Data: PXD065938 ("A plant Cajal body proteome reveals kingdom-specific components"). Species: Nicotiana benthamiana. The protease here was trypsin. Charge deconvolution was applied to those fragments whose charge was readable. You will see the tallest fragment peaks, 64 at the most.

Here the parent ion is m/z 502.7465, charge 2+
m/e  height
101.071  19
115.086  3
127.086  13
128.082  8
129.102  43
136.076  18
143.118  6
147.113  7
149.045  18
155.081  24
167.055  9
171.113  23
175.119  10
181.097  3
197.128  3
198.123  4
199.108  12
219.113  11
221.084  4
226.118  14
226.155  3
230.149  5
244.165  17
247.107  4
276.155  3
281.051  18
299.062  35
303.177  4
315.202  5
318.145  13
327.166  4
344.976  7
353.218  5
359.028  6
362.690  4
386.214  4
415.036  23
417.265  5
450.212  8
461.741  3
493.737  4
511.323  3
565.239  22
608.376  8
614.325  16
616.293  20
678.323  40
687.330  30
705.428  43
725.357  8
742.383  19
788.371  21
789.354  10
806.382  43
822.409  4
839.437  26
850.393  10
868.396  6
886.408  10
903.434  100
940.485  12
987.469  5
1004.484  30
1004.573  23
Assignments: 101.071 is Imm-Q, 171.113 is a2, 175.119 is y1, 181.097 is b2-H2O, 199.108 is b2, 303.177 is y2, 327.166 is b3, 386.214 is y3-CH4SO, 450.212 is y3, 493.737 is parent-H2O^2, 565.239 is y4, 614.325 is y5-CH4SO, 678.323 is y5, 742.383 is y6-CH4SO, 788.371 is y6-H2O, 789.354 is y6-NH3, 806.382 is y6, 839.437 is y7-CH4SO, 886.408 is y7-NH3, 903.434 is y7, 1004.484 is parent
First choice: TPQLDM[+15.9949]QR (very strong)
Modifications: oxidation on M6; Theoretical neutral mass: 1003.4757 Da; Precursor error: +2.8 ppm; Cleavages seen: 7 of 7; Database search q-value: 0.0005; Residues the ladder does not order: none